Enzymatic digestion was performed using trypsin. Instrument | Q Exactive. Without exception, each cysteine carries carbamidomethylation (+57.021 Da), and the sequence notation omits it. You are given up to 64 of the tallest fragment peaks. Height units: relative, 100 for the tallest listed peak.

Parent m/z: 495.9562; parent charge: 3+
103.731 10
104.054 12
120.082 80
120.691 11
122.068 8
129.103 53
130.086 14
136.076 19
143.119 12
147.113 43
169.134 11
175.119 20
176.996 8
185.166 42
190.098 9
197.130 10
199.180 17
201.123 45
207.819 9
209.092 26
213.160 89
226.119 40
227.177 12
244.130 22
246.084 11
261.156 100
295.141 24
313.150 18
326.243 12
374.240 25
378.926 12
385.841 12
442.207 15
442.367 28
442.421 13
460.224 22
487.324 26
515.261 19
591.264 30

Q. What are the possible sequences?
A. FPQSMPVIVLINK [0.99]

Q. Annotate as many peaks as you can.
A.
261.16	y2
120.08	F immonium
129.10	y1-H2O
147.11	y1
591.26	b5
487.32	y4
374.24	y3
295.14	int PQS-H2O
244.13	y2-NH3
460.22	b4
313.15	int PQS
442.21	b4-H2O
130.09	y1-NH3
326.24	int IVL
104.05	M immonium

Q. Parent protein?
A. S41 family peptidase (FUT82_16510, A0AAE6IWP7, Treponema phagedenis), residues 250 to 262.

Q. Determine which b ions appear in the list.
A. b4 and b5.

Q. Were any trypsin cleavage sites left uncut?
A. No missed cleavages.